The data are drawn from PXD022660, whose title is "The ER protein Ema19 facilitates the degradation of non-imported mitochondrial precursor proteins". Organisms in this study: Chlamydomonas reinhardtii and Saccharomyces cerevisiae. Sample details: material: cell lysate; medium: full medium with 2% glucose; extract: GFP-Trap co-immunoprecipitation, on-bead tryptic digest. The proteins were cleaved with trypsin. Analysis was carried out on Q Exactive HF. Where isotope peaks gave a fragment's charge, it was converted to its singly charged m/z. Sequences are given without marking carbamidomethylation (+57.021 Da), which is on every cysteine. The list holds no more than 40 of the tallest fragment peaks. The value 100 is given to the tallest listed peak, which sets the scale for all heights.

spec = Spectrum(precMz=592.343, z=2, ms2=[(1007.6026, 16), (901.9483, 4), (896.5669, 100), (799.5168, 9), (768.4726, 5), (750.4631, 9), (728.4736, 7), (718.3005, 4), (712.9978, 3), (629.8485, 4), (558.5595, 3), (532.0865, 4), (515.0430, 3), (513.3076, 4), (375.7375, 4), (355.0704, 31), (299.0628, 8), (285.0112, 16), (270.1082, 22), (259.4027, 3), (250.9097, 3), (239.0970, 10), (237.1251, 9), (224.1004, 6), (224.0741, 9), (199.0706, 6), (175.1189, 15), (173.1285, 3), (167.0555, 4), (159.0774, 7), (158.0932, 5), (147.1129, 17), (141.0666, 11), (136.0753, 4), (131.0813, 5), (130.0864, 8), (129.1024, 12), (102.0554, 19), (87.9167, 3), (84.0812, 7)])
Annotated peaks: 84.08: immonium K-17 | 102.06: immonium E | 129.10: y1-18 | 130.09: y1-17 | 131.08: a2 | 141.07: b2-18 | 147.11: y1 | 159.08: b2 | 270.11: b3-18 | 513.31: y9^2 | 728.47: y6 | 799.52: y7 | 896.57: y8 | 1007.60: y9-18
Possible identities:
1. ASEPASRPLKK (confidence 99%)
Elemental formula: C51H90N16O16 | Monoisotopic mass: 1182.6721 Da | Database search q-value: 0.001 | Organism: Saccharomyces cerevisiae | Residues the ladder does not order: A1-S2, S6-K10